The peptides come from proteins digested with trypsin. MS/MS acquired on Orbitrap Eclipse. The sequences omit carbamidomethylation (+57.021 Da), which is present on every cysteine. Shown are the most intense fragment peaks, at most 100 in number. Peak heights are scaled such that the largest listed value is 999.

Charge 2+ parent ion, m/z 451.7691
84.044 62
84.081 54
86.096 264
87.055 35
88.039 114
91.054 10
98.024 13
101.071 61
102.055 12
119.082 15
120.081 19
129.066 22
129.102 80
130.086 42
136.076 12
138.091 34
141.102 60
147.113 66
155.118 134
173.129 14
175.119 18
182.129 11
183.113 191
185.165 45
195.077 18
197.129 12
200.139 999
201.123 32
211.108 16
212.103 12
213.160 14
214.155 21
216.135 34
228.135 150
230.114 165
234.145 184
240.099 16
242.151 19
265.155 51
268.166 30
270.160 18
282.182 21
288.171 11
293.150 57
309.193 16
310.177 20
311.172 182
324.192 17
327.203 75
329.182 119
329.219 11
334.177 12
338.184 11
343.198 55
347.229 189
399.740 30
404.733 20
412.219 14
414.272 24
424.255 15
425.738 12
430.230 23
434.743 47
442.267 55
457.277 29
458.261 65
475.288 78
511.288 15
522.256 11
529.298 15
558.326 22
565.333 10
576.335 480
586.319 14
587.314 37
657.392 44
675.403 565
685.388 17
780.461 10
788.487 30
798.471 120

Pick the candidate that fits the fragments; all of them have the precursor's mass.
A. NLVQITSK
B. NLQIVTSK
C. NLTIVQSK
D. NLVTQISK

D

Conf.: very strong
Annotated peaks: 84.044 immonium Q-NH3; 84.081 immonium K-NH3; 86.096 immonium L/I; 87.055 a1; 101.071 immonium Q; 129.102 y1-H2O; 130.086 y1-NH3; 147.113 y1; 173.129 int VT-CO; 183.113 int VT-H2O; 185.165 int LV-CO; 200.139 a2; 201.123 int VT; 211.108 b2-NH3; 212.103 int TQ-H2O; 213.160 int LV; 214.155 int QI-CO; 216.135 y2-H2O; 228.135 b2; 230.114 int TQ; 234.145 y2; 242.151 int QI; 309.193 b3-H2O; 310.177 b3-NH3; 311.172 int VTQ-H2O; 327.203 b3; 329.182 int VTQ; 329.219 y3-H2O; 343.198 int TQI; 347.229 y3; 430.230 int TQIS; 442.267 int LVTQ; 457.277 y4-H2O; 458.261 y4-NH3; 475.288 y4; 558.326 y5-H2O; 576.335 y5; 657.392 y6-H2O; 675.403 y6; 788.487 y7